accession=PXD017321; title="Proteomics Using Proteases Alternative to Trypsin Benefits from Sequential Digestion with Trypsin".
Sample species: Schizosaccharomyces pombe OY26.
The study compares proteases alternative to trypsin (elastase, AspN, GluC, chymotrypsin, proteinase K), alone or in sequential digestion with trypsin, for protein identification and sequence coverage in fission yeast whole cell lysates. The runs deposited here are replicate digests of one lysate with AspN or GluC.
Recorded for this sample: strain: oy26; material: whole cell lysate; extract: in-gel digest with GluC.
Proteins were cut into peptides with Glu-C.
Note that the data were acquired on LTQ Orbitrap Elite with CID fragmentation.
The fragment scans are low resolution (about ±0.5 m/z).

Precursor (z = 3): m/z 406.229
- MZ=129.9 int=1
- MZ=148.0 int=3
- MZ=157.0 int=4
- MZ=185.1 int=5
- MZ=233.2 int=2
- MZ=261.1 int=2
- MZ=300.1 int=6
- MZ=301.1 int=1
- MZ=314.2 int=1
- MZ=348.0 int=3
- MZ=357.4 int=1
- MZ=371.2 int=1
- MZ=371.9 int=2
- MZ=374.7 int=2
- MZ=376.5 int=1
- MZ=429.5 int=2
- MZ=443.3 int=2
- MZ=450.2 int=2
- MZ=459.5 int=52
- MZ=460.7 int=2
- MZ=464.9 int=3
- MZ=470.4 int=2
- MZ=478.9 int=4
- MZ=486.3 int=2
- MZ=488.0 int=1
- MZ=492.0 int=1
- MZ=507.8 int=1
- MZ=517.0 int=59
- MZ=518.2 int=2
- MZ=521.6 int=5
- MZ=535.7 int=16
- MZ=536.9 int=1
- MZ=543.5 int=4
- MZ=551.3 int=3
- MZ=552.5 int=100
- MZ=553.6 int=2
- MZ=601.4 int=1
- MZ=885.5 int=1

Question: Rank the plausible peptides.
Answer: {"IADMRAKGILE": "99%"}

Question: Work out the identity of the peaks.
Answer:
| m/z | ion |
|---|---|
| 148.0 | y1 |
| 157.0 | a2 |
| 185.1 | b2 |
| 300.1 | b3 |
| 450.2 | y8-H2O(2+) |
| 459.5 | y8(2+) |
| 478.9 | b9(2+) |
| 517.0 | y9(2+) |
| 535.7 | b10(2+) |
| 552.5 | y10(2+) |

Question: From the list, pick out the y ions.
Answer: y1, y8, y9 and y10.